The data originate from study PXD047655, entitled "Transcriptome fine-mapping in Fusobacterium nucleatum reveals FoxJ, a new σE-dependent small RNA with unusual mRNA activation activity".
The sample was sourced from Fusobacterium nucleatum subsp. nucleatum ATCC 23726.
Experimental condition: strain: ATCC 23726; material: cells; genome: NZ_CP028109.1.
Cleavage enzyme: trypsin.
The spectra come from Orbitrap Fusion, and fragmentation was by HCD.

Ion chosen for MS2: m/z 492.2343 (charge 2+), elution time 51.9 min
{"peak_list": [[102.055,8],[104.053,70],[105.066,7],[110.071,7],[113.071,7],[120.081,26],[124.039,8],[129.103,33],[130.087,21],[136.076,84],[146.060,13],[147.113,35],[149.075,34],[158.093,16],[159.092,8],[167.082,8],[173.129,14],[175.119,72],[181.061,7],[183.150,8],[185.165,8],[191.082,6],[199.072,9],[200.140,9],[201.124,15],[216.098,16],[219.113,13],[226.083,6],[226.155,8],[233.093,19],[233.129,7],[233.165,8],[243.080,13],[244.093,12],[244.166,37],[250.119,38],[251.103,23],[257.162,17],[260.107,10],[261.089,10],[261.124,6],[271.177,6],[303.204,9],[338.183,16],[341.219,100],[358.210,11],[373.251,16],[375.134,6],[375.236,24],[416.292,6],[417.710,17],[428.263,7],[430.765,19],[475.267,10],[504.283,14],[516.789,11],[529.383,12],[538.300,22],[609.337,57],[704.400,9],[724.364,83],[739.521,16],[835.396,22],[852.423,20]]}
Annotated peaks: 136.076: immonium Y, 724.364: y6, 175.119: y1, 104.053: immonium M, 609.337: y5, 375.236: y3, 251.103: YS internal, 835.396: y7-NH3, 538.300: y4, 852.423: y7, 233.093: YS-H2O internal, 417.710: y7-H2O++, 216.098: QD-CO internal, 158.093: y1-NH3, 201.124: SL internal, 173.129: SL-CO internal, 243.080: b2-NH3, 244.093: QD internal, 358.210: y3-NH3, 260.107: b2, 375.134: b3, 271.177: y2-NH3
Sequences that fit:
1) MQDAYSLR (confidence 99%)
Elemental formula: C41H66N12O14S
Monoisotopic mass: 982.4542 Da
Precursor error: -0.2 ppm
Explained intensity: 49%
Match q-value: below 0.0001
Protein match: Histidine ammonia-lyase 2 (hutH2, Q8RDU4)
Organism: Fusobacterium nucleatum
Observed mass: 982.454 Da
Residues whose order the peaks leave open: S6-L7